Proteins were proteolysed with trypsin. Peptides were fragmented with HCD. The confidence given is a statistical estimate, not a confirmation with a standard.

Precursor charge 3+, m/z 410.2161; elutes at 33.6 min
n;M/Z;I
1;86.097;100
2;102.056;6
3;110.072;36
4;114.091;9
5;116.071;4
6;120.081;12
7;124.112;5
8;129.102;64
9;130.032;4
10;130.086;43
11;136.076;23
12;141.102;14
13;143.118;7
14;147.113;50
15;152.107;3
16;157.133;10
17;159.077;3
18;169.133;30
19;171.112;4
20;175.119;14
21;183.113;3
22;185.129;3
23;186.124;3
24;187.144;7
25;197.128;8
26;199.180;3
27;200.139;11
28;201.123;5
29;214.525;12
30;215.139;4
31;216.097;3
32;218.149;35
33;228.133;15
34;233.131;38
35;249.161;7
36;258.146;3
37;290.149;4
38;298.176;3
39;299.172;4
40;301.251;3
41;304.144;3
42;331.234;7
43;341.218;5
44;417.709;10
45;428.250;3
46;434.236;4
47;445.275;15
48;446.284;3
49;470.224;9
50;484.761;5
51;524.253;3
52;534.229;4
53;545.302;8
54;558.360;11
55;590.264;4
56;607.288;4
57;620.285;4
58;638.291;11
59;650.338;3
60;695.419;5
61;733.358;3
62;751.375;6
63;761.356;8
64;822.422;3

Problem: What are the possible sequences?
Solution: M[Oxidation]ITGDHLNIAK, probability 99%

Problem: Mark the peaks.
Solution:
147.113  y1
218.149  y2
331.234  y3
445.275  y4
558.360  y5
695.419  y6
434.236  y8++
484.761  y9++
129.102  y1-H2O
130.086  y1-NH3
200.139  y2-H2O
201.123  y2-NH3
428.250  y4-NH3
197.128  b2-CH4SO
298.176  b3-CH4SO
470.224  b5-CH4SO
233.131  a2
157.133  int(IA-CO)
159.077  int(TG)
185.129  int(IA)
187.144  int(IT-CO)
215.139  int(IT)
228.133  int(LN)
299.172  int(NIA)
341.218  int(LNI)
86.097  imm L/I
110.072  imm H